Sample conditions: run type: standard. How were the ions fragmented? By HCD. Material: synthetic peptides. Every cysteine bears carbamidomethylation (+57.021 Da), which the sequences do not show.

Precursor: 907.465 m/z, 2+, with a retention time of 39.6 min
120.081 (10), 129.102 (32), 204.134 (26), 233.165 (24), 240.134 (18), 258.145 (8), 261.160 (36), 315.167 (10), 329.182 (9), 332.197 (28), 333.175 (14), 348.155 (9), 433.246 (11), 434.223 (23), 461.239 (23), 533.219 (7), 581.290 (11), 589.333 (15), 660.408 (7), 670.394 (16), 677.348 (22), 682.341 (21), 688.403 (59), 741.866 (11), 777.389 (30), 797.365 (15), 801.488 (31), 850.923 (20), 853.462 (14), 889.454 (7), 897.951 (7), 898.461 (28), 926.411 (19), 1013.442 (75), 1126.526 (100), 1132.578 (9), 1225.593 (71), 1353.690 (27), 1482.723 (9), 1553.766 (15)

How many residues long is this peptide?
16 residues.

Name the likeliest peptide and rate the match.
  LFAEKVLSEDTFTEGK	99%

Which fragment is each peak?
120.081 = imm F; 129.102 = y1-H2O; 204.134 = y2; 233.165 = a2; 240.134 = int. EK-H2O; 258.145 = int. EK; 261.160 = b2; 315.167 = y3-H2O; 329.182 = int. AEK; 332.197 = b3; 333.175 = y3; 348.155 = int. FAE; 433.246 = a4; 434.223 = y4; 461.239 = b4; 581.290 = y5; 589.333 = b5; 660.408 = a6; 670.394 = b6-H2O; 677.348 = y12++; 682.341 = y6; 688.403 = b6; 741.866 = y13++; 777.389 = y14++; 797.365 = y7; 801.488 = b7; 850.923 = y15++; 898.461 = parent-H2O++; 926.411 = y8; 1013.442 = y9; 1126.526 = y10; 1132.578 = b10; 1225.593 = y11; 1353.690 = y12; 1482.723 = y13; 1553.766 = y14

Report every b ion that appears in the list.
b2, b3, b4, b5, b6, b7 and b10.

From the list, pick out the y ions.
y2, y3, y4, y5, y6, y7, y8, y9, y10, y11, y12, y13, y14 and y15.